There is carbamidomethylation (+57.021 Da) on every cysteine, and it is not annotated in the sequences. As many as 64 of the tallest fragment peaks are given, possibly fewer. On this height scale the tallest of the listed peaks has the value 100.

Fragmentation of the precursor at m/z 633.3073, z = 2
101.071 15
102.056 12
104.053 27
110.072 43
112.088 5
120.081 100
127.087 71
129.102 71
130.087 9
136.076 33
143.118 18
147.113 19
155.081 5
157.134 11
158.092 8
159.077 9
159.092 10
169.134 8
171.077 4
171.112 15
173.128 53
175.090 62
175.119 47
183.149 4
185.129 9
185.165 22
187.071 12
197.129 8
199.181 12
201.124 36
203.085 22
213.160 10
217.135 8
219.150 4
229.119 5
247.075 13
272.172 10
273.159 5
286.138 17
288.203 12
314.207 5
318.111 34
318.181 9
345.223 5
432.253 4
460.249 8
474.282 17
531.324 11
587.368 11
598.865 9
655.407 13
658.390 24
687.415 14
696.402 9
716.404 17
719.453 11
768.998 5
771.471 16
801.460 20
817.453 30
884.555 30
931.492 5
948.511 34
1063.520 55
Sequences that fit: {"AMDMTELWIR": 0.50, "AMDMTEIWIR": 0.50}
Mass alone cannot separate the I and L versions.
Neutral mass: 1264.600 Da
Peak labels (first sequence):
101.071 15 ?
102.056 12 imm(E)
104.053 27 imm(M)
110.072 43 ?
112.088 5 imm(R-17)
120.081 100 ?
127.087 71 ?
129.102 71 ?
130.087 9 ?
136.076 33 ?
143.118 18 ?
147.113 19 ?
155.081 5 ?
157.134 11 ?
158.092 8 y(1)-17
159.077 9 ?
159.092 10 imm(W)
169.134 8 ?
171.077 4 ?
171.112 15 ?
173.128 53 ?
175.090 62 a(2)
175.119 47 y(1)
183.149 4 ?
185.129 9 ?
185.165 22 ?
187.071 12 ?
197.129 8 ?
199.181 12 ?
201.124 36 ?
203.085 22 b(2)
213.160 10 ?
217.135 8 ?
219.150 4 ?
229.119 5 ?
247.075 13 ?
272.172 10 ?
273.159 5 ?
286.138 17 ?
288.203 12 y(2)
314.207 5 ?
318.111 34 b(3)
318.181 9 ?
345.223 5 ?
432.253 4 ?
460.249 8 ?
474.282 17 y(3)
531.324 11 ?
587.368 11 y(4)
598.865 9 ?
655.407 13 ?
658.390 24 ?
687.415 14 ?
696.402 9 ?
716.404 17 y(5)
719.453 11 ?
768.998 5 ?
771.471 16 ?
801.460 20 ?
817.453 30 y(6)
884.555 30 ?
931.492 5 ?
948.511 34 y(7)
1063.520 55 y(8)

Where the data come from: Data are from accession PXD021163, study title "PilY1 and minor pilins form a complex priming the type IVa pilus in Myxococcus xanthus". The sample is from Myxococcus xanthus DK 1622. Sample details: strain: DK1622 derivative. The digesting enzyme was trypsin. The instrument was Q Exactive.